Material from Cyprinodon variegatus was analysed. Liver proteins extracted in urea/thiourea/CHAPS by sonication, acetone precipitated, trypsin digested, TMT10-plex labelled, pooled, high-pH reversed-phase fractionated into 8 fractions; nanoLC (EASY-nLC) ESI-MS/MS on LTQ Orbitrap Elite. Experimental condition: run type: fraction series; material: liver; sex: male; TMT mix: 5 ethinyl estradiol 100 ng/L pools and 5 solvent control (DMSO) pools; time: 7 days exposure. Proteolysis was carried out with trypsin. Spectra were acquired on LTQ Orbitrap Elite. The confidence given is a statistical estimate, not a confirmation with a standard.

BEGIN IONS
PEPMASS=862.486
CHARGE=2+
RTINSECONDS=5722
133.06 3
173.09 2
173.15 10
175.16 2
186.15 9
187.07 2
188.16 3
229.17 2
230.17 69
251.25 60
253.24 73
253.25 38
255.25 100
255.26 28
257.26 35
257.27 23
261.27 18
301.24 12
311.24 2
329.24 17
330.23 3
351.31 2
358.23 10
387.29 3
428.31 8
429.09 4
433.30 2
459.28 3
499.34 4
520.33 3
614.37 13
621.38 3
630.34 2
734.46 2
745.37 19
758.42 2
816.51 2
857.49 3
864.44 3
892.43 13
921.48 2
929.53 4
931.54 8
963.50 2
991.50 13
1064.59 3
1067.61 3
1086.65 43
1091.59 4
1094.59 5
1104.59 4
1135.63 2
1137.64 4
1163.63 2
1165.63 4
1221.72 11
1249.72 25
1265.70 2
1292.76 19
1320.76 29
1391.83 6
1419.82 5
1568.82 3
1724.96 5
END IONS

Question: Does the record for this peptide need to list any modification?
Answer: Yes. To be listed: a TMT 6/10/11-plex tag on the N-terminus and a TMT 6/10/11-plex tag on K5.

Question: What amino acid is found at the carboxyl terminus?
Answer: The residue is asparagine (N).

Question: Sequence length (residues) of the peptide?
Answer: 12 residues in total.

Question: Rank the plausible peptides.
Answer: [TMT6plex]-VVADK[TMT6plex]DYAVTAN - 0.99

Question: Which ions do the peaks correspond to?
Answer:
y1 133.06
y2-NH3 187.07
whole tag 230.17
a1 301.24
b1 329.24
b2 428.31
b3 499.34
b4 614.37
b6 1086.65
a7 1221.72
b7 1249.72
a8 1292.76
b8 1320.76
a9 1391.83
b9 1419.82

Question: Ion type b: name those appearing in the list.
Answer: b1, b2, b3, b4, b6, b7, b8 and b9.

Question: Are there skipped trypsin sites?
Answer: Missed cleavages: 1; C-terminal to K5.

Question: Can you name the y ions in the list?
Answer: y1.